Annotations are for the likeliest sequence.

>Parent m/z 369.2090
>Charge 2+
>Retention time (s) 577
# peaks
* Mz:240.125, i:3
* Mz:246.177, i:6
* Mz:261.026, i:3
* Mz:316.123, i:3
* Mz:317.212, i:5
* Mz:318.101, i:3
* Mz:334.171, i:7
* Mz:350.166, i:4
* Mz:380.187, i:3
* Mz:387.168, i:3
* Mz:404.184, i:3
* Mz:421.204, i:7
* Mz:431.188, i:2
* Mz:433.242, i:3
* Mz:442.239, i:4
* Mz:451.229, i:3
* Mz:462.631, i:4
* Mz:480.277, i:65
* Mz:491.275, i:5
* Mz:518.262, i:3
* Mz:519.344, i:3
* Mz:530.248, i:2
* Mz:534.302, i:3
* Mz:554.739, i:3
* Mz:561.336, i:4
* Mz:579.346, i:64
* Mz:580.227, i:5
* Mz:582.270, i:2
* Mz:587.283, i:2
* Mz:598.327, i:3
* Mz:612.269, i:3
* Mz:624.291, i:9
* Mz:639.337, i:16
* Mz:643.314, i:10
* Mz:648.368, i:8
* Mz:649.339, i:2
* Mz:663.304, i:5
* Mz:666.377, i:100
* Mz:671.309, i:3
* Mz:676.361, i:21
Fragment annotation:
| m/z | ion |
|---|---|
| 246.177 | y2 +VK |
| 317.212 | y3 +A |
| 480.277 | y4 +Y |
| 579.346 | y5 +V |
| 666.377 | y6 +S |
| 421.204 | b4 |
| 648.368 | y6-H2O |
| 649.339 | y6-NH3 |
| 334.171 | internal VYA |
| 350.166 | internal SVY |
| 433.242 | internal VYAV |
Putative IDs:
* ASVYAVK 99%
Error: -11.5 ppm
Cleavages seen: 5 of 6
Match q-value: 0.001
Protein: Uncharacterized protein (PDIGIT_LOCUS3147, A0A9W4XM44)
Protein positions: 237-243
Protein's organism: Periconia digitata
Precursor neutral mass: 736.403 Da

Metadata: Sample from Periconia digitata. Conditions of this sample: strain: Y3 (CNCM I-4278); material: mycelium. Protease: trypsin. Note that the instrument was timsTOF Pro.